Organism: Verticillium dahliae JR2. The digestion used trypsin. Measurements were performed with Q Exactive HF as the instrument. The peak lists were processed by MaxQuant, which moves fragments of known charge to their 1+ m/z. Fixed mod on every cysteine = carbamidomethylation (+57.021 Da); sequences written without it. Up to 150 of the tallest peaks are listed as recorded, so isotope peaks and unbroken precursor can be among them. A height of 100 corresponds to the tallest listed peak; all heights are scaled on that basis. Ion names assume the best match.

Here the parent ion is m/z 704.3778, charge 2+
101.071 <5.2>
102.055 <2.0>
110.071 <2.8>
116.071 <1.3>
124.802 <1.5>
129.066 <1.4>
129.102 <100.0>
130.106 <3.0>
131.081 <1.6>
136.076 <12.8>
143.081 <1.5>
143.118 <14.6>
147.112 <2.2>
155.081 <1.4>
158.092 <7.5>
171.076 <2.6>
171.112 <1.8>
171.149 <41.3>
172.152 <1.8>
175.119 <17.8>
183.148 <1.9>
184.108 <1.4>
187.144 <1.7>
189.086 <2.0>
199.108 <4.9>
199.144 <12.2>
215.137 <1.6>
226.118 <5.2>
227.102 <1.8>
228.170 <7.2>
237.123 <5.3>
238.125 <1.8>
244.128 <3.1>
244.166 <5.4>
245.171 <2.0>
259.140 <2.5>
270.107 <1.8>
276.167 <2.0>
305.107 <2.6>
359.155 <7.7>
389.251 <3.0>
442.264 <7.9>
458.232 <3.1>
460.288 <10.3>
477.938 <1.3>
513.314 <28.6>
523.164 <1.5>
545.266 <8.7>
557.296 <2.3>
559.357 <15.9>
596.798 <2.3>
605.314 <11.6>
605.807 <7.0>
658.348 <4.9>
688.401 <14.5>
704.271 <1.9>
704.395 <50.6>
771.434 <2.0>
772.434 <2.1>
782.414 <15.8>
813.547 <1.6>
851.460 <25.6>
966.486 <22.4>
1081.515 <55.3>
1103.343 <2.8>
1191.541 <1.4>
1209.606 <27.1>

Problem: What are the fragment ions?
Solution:
175.119	y1
276.167	y2
389.251	y3
460.288	y4
559.357	y5
688.401	y6
851.460	y7
966.486	y8
1081.515	y9
1209.606	y10
605.314	y10 2+
199.144	b2
442.264	b4
557.296	b5
158.092	y1-NH3
259.140	y2-NH3
596.798	y10-NH3 2+
171.149	a2
143.118	internal VA-CO
171.112	internal VA
228.170	internal VK
244.128	internal KD
359.155	internal KDD
523.164	internal DDYE
102.055	imm E
136.076	imm Y
172.152	a2 iso1

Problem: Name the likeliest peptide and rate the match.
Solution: VVKDDYEVALTR
Chance of being right: 99%